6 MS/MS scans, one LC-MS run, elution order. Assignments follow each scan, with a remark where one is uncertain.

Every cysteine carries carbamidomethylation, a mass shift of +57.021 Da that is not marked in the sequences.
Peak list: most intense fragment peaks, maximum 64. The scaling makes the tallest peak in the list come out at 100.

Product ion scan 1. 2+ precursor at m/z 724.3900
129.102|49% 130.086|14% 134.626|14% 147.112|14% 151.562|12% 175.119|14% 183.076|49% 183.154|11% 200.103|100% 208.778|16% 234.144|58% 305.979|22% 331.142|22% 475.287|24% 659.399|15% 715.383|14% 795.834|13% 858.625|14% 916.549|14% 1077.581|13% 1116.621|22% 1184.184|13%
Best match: AQMAEKEAILQSK at M+1, very strong
Calculated monoisotopic mass: 1445.7548 Da
Protein: FYVE and coiled-coil domain-containing protein 1 (FYCO1, Q9BQS8)
Location: 693-705
Precursor neutral mass: 1446.765 Da (M+1 peak)
Peaks accounted for:
129.102|49%(y1-H2O) 130.086|14%(y1-NH3) 134.626|14%(n/a) 147.112|14%(y1) 151.562|12%(n/a) 175.119|14%(n/a) 183.076|49%(b2-NH3) 183.154|11%(n/a) 200.103|100%(b2) 208.778|16%(n/a) 234.144|58%(y2) 305.979|22%(n/a) 331.142|22%(b3) 475.287|24%(y4) 659.399|15%(y6) 715.383|14%(n/a) 795.834|13%(n/a) 858.625|14%(n/a) 916.549|14%(y8) 1077.581|13%(n/a) 1116.621|22%(y10) 1184.184|13%(n/a)

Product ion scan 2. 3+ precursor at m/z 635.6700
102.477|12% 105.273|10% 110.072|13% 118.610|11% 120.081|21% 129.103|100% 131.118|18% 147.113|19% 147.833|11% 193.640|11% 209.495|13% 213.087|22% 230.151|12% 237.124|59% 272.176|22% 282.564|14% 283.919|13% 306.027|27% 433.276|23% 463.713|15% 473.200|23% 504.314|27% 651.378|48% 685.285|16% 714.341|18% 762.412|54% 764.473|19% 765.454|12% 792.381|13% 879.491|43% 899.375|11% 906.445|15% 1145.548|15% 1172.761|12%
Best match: LQKDNDPDVDLFAGTKK at M+1, very strong
Calculated monoisotopic mass: 1902.9687 Da
Precursor neutral mass: 1903.988 Da (M+1 peak)
Peaks accounted for:
102.477|12%(n/a) 105.273|10%(n/a) 110.072|13%(n/a) 118.610|11%(n/a) 120.081|21%(F immonium) 129.103|100%(y1-H2O) 131.118|18%(n/a) 147.113|19%(y1) 147.833|11%(n/a) 193.640|11%(n/a) 209.495|13%(n/a) 213.087|22%(n/a) 230.151|12%(n/a) 237.124|59%(n/a) 272.176|22%(n/a) 282.564|14%(n/a) 283.919|13%(n/a) 306.027|27%(n/a) 433.276|23%(y4) 463.713|15%(b8^2) 473.200|23%(internal KDND) 504.314|27%(y5) 651.378|48%(y6) 685.285|16%(n/a) 714.341|18%(b6) 762.412|54%(n/a) 764.473|19%(n/a) 765.454|12%(n/a) 792.381|13%(n/a) 879.491|43%(y8) 899.375|11%(n/a) 906.445|15%(n/a) 1145.548|15%(n/a) 1172.761|12%(n/a)

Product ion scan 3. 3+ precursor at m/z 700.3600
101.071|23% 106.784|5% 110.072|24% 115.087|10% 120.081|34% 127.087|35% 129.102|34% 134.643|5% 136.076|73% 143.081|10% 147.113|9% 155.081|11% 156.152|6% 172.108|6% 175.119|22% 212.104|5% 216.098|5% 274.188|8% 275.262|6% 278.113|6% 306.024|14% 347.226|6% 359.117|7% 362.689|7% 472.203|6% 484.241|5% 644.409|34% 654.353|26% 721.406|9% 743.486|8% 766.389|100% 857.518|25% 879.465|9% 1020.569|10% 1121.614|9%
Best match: GPGSDSSLFETYNVELVRK at M+1, strong
Calculated monoisotopic mass: 2097.0378 Da
Protein: InaD-like protein (PATJ, Q8NI35)
Location: 353-371
Precursor neutral mass: 2098.058 Da (M+1 peak)
Peaks accounted for:
101.071|23%(n/a) 106.784|5%(n/a) 110.072|24%(n/a) 115.087|10%(n/a) 120.081|34%(F immonium) 127.087|35%(a2) 129.102|34%(y1-H2O) 134.643|5%(n/a) 136.076|73%(Y immonium) 143.081|10%(n/a) 147.113|9%(y1) 155.081|11%(b2) 156.152|6%(n/a) 172.108|6%(n/a) 175.119|22%(n/a) 212.104|5%(b3) 216.098|5%(n/a) 274.188|8%(n/a) 275.262|6%(n/a) 278.113|6%(internal YN) 306.024|14%(n/a) 347.226|6%(n/a) 359.117|7%(n/a) 362.689|7%(n/a) 472.203|6%(n/a) 484.241|5%(n/a) 644.409|34%(y5) 654.353|26%(n/a) 721.406|9%(n/a) 743.486|8%(y6) 766.389|100%(n/a) 857.518|25%(y7) 879.465|9%(n/a) 1020.569|10%(y8) 1121.614|9%(y9)

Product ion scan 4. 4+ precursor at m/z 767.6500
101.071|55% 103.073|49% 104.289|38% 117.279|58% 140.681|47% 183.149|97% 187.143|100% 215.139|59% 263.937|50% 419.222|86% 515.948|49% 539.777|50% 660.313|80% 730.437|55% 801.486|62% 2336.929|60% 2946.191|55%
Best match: LTPAQYDRYVN[Deamidated]KDMSIQELAVLVSGQK, very weak; else LTPAQYDRYVNKDMSIQELAVLVSGQK at M+1, very weak; else LTPAQYDRYVNKDMSIQ[Deamidated]ELAVLVSGQK, very weak; else LTPAQ[Deamidated]YDRYVNKDMSIQELAVLVSGQK, very weak
Either deamidation, or the instrument picked a heavier isotope.
Precursor neutral mass: 3066.571 Da
Peaks accounted for (top candidate):
101.071|55%(Q immonium) 103.073|49%(n/a) 104.289|38%(n/a) 117.279|58%(n/a) 140.681|47%(n/a) 183.149|97%(n/a) 187.143|100%(a2) 215.139|59%(b2) 263.937|50%(n/a) 419.222|86%(y4) 515.948|49%(n/a) 539.777|50%(n/a) 660.313|80%(n/a) 730.437|55%(y7) 801.486|62%(y8) 2336.929|60%(n/a) 2946.191|55%(n/a)

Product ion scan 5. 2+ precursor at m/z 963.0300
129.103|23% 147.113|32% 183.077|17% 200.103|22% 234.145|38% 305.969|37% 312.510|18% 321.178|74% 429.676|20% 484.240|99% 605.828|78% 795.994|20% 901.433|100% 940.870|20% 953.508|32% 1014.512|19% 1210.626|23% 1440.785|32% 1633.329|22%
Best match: NRDVLSTDILTLVYSSK at M+1, strong
Calculated monoisotopic mass: 1923.0313 Da
Protein: Unconventional myosin-VIIb (MYO7B, Q6PIF6)
Location: 569-585
Precursor neutral mass: 1924.045 Da (M+1 peak)
Peaks accounted for:
129.103|23%(y1-H2O) 147.113|32%(y1) 183.077|17%(n/a) 200.103|22%(n/a) 234.145|38%(y2) 305.969|37%(n/a) 312.510|18%(n/a) 321.178|74%(y3) 429.676|20%(n/a) 484.240|99%(y4) 605.828|78%(b11-H2O^2) 795.994|20%(n/a) 901.433|100%(b8) 940.870|20%(n/a) 953.508|32%(parent-H2O^2) 1014.512|19%(b9) 1210.626|23%(b11-H2O) 1440.785|32%(b13) 1633.329|22%(n/a)

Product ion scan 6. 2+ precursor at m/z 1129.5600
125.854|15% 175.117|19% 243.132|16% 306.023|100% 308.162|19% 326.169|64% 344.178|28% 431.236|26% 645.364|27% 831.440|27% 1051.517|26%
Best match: ELTLPEQTFM[Oxidation]GYWTIGQAR at M+1, moderate; else ELTLP[Oxidation]EQTFMGYWTIGQAR at M+1, very weak
Positional isomers that this scan does not fully resolve.
Protein: von Willebrand factor A domain-containing protein 8 (VWA8, A3KMH1)
Location: 1039-1057
Precursor neutral mass: 2257.105 Da (M+1 peak)
Peaks accounted for (top candidate):
125.854|15%(n/a) 175.117|19%(y1) 243.132|16%(b2) 306.023|100%(n/a) 308.162|19%(n/a) 326.169|64%(b3-H2O) 344.178|28%(b3) 431.236|26%(y4) 645.364|27%(y6) 831.440|27%(y7) 1051.517|26%(y9)

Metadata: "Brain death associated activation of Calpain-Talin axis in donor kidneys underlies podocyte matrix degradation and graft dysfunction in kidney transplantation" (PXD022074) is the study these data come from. The sample was sourced from Homo sapiens. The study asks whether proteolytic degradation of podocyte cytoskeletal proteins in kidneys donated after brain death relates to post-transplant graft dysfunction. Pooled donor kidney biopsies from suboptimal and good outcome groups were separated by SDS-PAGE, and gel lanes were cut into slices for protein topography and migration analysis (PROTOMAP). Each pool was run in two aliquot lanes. Sample conditions: run type: fraction series; material: kidney cortex biopsy, pooled; fraction: gel slice 05. For digestion, trypsin was used. Tandem mass spectra were obtained on Q Exactive HF.